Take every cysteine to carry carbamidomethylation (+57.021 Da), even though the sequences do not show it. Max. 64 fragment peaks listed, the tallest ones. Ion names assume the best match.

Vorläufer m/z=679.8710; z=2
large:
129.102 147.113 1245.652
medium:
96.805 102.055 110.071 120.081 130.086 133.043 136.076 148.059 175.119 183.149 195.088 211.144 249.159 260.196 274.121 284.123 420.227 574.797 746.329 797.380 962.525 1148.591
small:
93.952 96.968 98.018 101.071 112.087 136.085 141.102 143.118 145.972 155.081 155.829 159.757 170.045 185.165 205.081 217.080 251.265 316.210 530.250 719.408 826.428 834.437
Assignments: 147.113 (y1) | 260.196 (y2) | 420.227 (y3) | 719.408 (y6) | 834.437 (y7) | 962.525 (y8) | 1148.591 (y10) | 574.797 (y10++) | 1245.652 (y11) | 211.144 (b2) | 826.428 (b8) | 129.102 (y1-H2O) | 130.086 (y1-NH3) | 183.149 (a2) | 284.123 (internal-PGE) | 102.055 (immonium E) | 133.043 (immonium C(cam))
Peptide call: IPGEKDSVICLK
P(correct): 0.99
Lower-ranked matches: none close
Elemental formula: C59H103N15O19S
Theoretical neutral mass: 1357.7275 Da
Intensity explained: 61%
Bond coverage: 9 of 11
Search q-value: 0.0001
Protein: Complement decay-accelerating factor (CD55, P08174)
Location: 72-83
Organism: Homo sapiens
Neutral mass: 1357.727 Da
Order not shown by the fragments: G3-E4, S7-V8

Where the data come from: This one is from Homo sapiens. Recorded for this sample: material: cerebrospinal fluid. enzyme=trypsin. Acquisition instrument: Q Exactive. Fragment peaks have been charge-reduced to 1+ wherever their charge could be determined.